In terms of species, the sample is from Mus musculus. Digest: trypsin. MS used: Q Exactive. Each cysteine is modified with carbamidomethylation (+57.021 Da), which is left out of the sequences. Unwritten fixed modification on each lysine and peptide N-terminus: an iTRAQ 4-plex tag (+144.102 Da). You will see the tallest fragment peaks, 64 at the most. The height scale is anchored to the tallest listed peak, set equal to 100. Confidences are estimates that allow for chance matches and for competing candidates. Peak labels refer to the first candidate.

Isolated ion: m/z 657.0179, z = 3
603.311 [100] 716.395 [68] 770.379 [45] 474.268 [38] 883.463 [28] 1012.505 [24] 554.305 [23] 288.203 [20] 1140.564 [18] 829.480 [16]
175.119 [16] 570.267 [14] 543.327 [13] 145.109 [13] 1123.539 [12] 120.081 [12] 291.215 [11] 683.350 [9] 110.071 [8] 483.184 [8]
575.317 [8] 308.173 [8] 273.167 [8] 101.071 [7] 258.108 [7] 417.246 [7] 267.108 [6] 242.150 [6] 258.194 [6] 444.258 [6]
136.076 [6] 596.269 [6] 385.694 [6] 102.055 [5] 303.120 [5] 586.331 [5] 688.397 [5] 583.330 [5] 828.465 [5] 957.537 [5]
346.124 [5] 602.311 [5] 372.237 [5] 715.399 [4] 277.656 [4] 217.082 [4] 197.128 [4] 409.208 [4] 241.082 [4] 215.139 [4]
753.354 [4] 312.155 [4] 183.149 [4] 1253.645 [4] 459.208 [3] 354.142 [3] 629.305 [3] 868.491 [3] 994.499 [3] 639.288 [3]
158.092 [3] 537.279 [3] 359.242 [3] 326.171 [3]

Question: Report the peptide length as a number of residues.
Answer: Residue count: 15.

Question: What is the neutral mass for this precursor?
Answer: The expression (m/z − 1.00728) × 3 evaluates to 1968.032 Da.

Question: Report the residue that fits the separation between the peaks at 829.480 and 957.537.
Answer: Here the gap is 128.057, a match for glutamine (Q) with its residue mass of 128.059.

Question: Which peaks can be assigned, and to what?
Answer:
- y1 +R, 175.119
- y2 +I, 288.203
- y3 +E, 417.246
- y4 +H, 554.305
- y4^2, 277.656
- y5 +E, 683.350
- y6 +S, 770.379
- y6^2, 385.694
- y7 +I, 883.463
- y8 +E, 1012.505
- y9 +Q, 1140.564
- y10 +I, 1253.645
- b1 +L, 258.194
- b2 +T, 359.242
- b3 +D, 474.268
- b4 +E, 603.311
- b5 +I, 716.395
- b6 +I, 829.480
- b7 +Q, 957.537
- y1-NH3, 158.092
- y4-NH3, 537.279
- y6-NH3, 753.354
- y8-H2O, 994.499
- y9-NH3, 1123.539
- a4, 575.317
- a5, 688.397
- internal TD, 217.082
- internal IQ, 242.150
- internal QE, 258.108
- internal EH, 267.108
- internal TDE, 346.124
- internal SEH, 354.142
- internal TDEI, 459.208
- internal SEHE, 483.184
- Q immonium, 101.071
- E immonium, 102.055
- H immonium, 110.071
- cleaved tag, 145.109

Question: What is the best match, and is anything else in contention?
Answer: LTDEIIQEISEHEIR
Match confidence: 99%

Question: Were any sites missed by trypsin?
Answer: No missed cleavages.

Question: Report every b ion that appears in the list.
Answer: b1, b2, b3, b4, b5, b6 and b7.

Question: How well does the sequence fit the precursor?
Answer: The calculated m/z is 657.0168, so the error is +1.7 ppm.